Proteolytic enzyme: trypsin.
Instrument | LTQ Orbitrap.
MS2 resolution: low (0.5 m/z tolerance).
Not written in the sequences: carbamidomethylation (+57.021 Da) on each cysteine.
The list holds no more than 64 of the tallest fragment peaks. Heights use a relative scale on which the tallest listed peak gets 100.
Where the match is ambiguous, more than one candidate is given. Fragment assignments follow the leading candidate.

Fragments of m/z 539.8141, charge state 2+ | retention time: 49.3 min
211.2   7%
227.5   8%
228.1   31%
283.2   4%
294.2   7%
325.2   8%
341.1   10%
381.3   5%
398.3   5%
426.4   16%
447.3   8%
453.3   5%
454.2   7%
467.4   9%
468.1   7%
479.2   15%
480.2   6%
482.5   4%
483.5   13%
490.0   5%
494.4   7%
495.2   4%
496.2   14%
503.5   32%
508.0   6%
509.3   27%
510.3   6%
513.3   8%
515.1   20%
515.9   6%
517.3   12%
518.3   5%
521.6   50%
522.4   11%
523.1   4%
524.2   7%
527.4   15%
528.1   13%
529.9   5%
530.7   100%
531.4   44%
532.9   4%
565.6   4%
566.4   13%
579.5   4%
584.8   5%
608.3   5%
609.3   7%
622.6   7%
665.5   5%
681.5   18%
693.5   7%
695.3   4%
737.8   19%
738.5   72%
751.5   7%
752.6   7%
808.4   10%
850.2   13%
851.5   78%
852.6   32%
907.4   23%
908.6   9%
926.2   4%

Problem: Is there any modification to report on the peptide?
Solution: Yes (a heavy SILAC label on K10).

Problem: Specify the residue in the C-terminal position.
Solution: That is lysine (K).

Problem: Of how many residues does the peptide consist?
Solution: Length: 10 residues.

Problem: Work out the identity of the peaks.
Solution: b2-NH3+ = 211.2; b2+ = 228.1; y3+ = 325.2; b3+ or y6++ = 341.1; b4-NH3+ = 381.3; b4+ = 398.3; y8++ = 426.4; y4+ = 453.3; y9++ = 483.5; b5-NH3+ = 496.2; b5+ = 513.3; precursor-H2O++ = 530.7; y5+ = 566.4; b6-H2O+ = 608.3; y6+ = 681.5; y7+ = 738.5; b8-NH3+ = 808.4; y8+ = 851.5; y8+ iso1 = 852.6

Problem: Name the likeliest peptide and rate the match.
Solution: LNIGDLQATK(+6.02) [almost certain, 99%]

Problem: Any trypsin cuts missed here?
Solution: No missed cleavages.

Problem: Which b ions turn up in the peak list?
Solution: b2, b4 and b5.